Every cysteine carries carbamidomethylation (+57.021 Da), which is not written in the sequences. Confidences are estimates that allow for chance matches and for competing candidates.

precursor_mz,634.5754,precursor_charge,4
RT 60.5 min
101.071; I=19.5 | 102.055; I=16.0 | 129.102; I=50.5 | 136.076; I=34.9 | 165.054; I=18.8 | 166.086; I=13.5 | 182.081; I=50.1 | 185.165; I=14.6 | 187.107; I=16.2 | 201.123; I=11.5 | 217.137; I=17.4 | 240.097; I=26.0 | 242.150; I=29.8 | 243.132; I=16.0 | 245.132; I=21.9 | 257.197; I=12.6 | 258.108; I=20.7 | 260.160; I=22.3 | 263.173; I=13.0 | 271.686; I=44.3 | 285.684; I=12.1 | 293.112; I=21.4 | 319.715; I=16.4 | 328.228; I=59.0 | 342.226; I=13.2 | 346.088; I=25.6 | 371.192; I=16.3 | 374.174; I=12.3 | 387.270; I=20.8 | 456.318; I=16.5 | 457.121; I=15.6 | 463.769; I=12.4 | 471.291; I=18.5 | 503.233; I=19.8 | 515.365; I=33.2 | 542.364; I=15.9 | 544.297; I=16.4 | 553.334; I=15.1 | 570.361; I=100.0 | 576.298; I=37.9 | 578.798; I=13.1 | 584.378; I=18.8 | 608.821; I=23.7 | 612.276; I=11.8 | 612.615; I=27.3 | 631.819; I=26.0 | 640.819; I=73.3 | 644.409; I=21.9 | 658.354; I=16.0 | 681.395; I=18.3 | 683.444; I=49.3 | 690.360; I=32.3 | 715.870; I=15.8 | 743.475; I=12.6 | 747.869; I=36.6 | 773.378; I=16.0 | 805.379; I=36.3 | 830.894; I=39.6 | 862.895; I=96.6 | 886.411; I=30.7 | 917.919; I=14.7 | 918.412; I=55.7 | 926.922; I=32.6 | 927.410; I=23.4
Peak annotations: {"b5+": 570.361, "y14++": 862.895, "y10++": 640.819, "y15-NH3++": 918.412, "b2++": 129.102, "b6+": 683.444, "y14-CH4SO++": 830.894, "y9++": 576.298, "y12++": 747.869, "y13++": 805.379, "y4+": 515.365, "y15++": 926.922, "y11++": 690.360, "int. IQ": 242.150, "y10-H2O++": 631.819, "int. DDD": 346.088, "y10-CH4SO++": 608.821, "y5+": 644.409, "y3+": 387.270, "imm Q": 101.071, "b4+": 471.291, "y9-CH4SO++": 544.297, "y13-CH4SO++": 773.378, "imm E": 102.055, "y11-CH4SO++": 658.354, "a5+": 542.364, "y12-CH4SO++": 715.870, "b5-NH3+": 553.334, "y15-H2O++": 917.919, "b6++": 342.226, "b10++": 578.798, "y6+": 743.475, "b2+": 257.197, "b8++": 463.769, "b5++": 285.684}
Call: KKDVVIQDDDVECTM(ox)VEKRVL
Conf.: 99%
Modified residues: oxidation on M15
Elemental formula: C106H183N29O38S2
Monoisotopic mass: 2534.2720 Da
Precursor error: +0.2 ppm
Bond coverage: 14 of 20
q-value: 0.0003
Precursor neutral mass: 2534.272 Da
Stretches of unproven order: D3-V4, C13-M15, R19-L21

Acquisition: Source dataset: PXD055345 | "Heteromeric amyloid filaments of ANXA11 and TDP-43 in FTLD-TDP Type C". The sample originates from Homo sapiens. Experimental condition: material: prefrontal cortex, sarkosyl-insoluble filament extract; clinical group: FTLD-TDP type C; extract: sarkosyl-insoluble, chymotrypsin digest; fraction: 1. Enzyme: chymotrypsin. Note that the data were acquired on Q Exactive Plus with HCD fragmentation.